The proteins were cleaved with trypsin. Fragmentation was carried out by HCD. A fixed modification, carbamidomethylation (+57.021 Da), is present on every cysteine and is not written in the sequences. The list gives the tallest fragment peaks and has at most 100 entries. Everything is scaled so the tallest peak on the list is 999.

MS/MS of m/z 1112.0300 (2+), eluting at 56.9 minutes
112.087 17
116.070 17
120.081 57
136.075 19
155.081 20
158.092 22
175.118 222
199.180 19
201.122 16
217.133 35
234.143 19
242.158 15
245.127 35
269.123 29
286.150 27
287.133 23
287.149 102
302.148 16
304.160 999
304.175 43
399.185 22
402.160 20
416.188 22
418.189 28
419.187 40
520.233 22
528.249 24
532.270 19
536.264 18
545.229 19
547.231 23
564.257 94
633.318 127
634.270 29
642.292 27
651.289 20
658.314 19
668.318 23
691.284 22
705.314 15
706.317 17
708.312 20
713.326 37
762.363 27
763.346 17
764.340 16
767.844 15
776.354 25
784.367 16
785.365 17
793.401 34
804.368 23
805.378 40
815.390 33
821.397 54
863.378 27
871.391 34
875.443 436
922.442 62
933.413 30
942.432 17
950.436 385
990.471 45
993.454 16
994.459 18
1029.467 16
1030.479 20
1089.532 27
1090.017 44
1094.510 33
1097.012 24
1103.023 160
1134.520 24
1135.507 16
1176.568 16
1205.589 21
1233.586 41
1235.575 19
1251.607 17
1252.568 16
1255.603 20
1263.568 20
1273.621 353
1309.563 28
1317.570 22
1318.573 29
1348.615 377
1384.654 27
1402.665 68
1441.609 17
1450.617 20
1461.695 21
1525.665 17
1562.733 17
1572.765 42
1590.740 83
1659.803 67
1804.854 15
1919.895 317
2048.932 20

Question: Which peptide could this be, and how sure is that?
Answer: FRMESGIEPSVDLETLDER
Certainty: 0.99
Other possibilities: none

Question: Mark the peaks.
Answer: y1 175.12 | y2 304.16 | y3 419.19 | y4 532.27 | y5 633.32 | y6 762.36 | y7 875.44 | y8 990.47 | y9 1089.53 | y10 1176.57 | y11 1273.62 | y12 1402.67 | y14 1572.77 | y15 1659.80 | b2 304.18 | b4 564.26 | b5 651.29 | b6 708.31 | b7 821.40 | b8 950.44 | b10 1134.52 | b11 1233.59 | b12 1348.62 | b13 1461.70 | b14 1590.74 | b17 1919.90 | b18 2048.93 | y1-17 158.09 | y2-18 286.15 | y2-17 287.13 | y3-17 402.16 | y9-18(2+) 536.26 | y11-18 1255.60 | y12-18 1384.65 | b2-17 287.15 | b3-17 418.19 | b4-17 547.23 | b6-17 691.28 | b7-17 804.37 | b8-17 933.41 | a7 793.40 | a8 922.44 | a11 1205.59 | p-18(2+) 1103.02 | internal PSVD 399.19 | imm R-17 112.09 | imm F 120.08

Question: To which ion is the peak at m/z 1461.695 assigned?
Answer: The ion b13 gives the peak at m/z 1461.695; it corresponds to the first 13 residues (FRMESGIEPSVDL), charge 1+.

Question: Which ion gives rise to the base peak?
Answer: That peak, m/z 304.160, is y2: the last 2 residues (ER), charge 1+.